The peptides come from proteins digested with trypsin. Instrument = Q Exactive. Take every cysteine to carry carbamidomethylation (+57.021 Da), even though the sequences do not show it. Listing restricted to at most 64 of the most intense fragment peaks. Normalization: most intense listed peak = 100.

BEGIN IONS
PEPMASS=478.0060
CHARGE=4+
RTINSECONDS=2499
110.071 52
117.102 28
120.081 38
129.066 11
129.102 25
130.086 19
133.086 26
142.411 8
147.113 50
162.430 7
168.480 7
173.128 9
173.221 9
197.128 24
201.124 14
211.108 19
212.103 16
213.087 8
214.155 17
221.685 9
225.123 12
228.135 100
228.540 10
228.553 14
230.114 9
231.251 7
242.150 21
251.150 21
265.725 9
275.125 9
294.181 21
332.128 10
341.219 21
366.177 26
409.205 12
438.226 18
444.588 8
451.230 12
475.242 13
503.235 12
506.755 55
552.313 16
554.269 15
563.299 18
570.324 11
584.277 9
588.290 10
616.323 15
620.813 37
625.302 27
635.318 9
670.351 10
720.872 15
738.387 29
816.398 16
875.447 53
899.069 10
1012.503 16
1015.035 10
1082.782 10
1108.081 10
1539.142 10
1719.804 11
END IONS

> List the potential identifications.
VQIQTVDIHHLAEMFK
Confidence: very high
Close rivals: none close

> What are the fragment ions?
b2 = 228.135, y8²⁺ = 506.755, y7 = 875.447, immonium H = 110.071, y1 = 147.113, immonium F = 120.081, y10²⁺ = 620.813, y6 = 738.387, y5 = 625.302, int. DIH = 366.177, y1-H2O = 129.102, b3 = 341.219, y2 = 294.181, int. QI = 242.150, int. IH = 251.150, y1-NH3 = 130.086, b2-NH3 = 211.108, y7²⁺ = 438.226, y9²⁺ = 563.299, int. QI-CO = 214.155, int. QT-H2O = 212.103, y8 = 1012.503, b5-H2O = 552.313, y4 = 554.269, y12²⁺ = 720.872, int. TV = 201.124, int. DIHH = 503.235, int. HLAE = 451.230, b5 = 570.324, y11²⁺ = 670.351, int. AEM = 332.128, int. TV-CO = 173.128, int. QT = 230.114, int. HH = 275.125

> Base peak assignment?
Peak at m/z 228.135, assigned b2: the first 2 residues (VQ), charge 1+.

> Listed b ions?
b2, b3 and b5.

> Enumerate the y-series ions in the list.
y1, y2, y4, y5, y6, y7, y8, y9, y10, y11 and y12.